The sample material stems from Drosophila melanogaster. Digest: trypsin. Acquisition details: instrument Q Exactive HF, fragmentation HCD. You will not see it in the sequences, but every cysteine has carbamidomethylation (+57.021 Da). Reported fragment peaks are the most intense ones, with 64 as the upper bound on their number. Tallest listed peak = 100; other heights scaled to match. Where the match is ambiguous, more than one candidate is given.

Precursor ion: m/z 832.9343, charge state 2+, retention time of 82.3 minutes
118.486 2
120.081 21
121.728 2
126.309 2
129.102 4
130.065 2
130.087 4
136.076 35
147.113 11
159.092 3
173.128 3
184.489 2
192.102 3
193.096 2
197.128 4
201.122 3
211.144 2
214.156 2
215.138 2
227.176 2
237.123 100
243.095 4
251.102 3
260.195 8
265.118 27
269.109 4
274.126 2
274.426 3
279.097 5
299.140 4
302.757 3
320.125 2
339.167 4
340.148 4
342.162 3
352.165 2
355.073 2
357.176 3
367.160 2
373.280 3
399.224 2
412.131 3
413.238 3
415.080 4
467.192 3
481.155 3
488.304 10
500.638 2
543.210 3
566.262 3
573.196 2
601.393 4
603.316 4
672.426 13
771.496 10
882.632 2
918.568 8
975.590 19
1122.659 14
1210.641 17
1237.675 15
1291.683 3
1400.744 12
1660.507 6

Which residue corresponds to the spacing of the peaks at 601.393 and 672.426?
The difference is 71.033, which corresponds to alanine (A), residue mass 71.037.

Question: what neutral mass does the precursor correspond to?
1663.854 Da, calculated as (m/z − 1.00728) × 2.

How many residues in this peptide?
A total of 14 residues.

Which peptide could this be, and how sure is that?
TYYDFGFVALDIIK (very strong, 99%)

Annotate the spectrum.
147.113: y1, 260.195: y2, 373.280: y3, 488.304: y4, 601.393: y5, 672.426: y6, 771.496: y7, 918.568: y8, 975.590: y9, 1122.659: y10, 1237.675: y11, 1400.744: y12, 265.118: b2, 543.210: b4, 129.102: y1-H2O, 130.087: y1-NH3, 237.123: a2, 227.176: internal II, 251.102: internal YD-CO, 279.097: internal YD, 320.125: internal DFG, 352.165: internal FGF, 399.224: internal VALD, 413.238: internal ALDI, 467.192: internal DFGF, 120.081: immonium F, 136.076: immonium Y

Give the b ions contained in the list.
b2 and b4.

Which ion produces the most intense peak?
Ion a2 is the peak at m/z 237.123: the first 2 residues (TY), charge 1+, minus CO.